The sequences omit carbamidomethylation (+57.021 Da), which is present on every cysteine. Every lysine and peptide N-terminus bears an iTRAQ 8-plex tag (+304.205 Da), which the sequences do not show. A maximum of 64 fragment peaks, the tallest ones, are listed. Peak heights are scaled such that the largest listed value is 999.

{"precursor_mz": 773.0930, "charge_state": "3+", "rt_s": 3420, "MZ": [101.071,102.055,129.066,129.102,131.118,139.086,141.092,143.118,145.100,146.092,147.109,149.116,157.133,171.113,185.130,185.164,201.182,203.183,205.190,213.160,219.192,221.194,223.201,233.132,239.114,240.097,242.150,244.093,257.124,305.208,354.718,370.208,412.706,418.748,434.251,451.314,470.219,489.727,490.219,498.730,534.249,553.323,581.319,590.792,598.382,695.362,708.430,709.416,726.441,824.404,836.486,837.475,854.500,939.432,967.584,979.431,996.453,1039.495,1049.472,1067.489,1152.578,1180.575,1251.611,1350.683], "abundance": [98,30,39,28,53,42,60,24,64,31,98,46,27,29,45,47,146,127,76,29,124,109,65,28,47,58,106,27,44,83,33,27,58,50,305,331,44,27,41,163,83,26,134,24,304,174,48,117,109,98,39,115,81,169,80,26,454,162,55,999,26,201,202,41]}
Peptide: EFNEDGALAVLQQFK, secure, 99%
Theoretical neutral mass: 2316.2575 Da; Explained intensity: 72%; Order not fixed by the main ion series: none
Marked peaks:
* 451.314 = y1
* 598.382 = y2
* 726.441 = y3
* 854.500 = y4
* 967.584 = y5
* 434.251 = b1
* 581.319 = b2
* 695.362 = b3
* 824.404 = b4
* 939.432 = b5
* 996.453 = b6
* 1067.489 = b7
* 1180.575 = b8
* 1251.611 = b9
* 1350.683 = b10
* 708.430 = y3-H2O
* 709.416 = y3-NH3
* 836.486 = y4-H2O
* 837.475 = y4-NH3
* 979.431 = b6-NH3
* 1049.472 = b7-H2O
* 553.323 = a2
* 1039.495 = a7
* 1152.578 = a8
* 129.066 = int. GA
* 143.118 = int. AV-CO
* 171.113 = int. AV
* 185.164 = int. VL-CO
* 213.160 = int. VL
* 242.150 = int. LQ
* 244.093 = int. NE
* 257.124 = int. QQ
* 370.208 = int. LQQ
* 101.071 = Q immonium
* 102.055 = E immonium

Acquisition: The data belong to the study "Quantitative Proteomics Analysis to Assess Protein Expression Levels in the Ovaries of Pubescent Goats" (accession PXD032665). Sample origin: Capra hircus. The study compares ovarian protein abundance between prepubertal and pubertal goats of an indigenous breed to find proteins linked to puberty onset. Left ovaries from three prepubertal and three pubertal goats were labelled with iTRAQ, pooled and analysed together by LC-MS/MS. The sample: strain: Anhui white goat; material: ovary; itraq mix: prepubertal and pubertal ovaries. The protease here was trypsin. Data acquired on Q Exactive HF.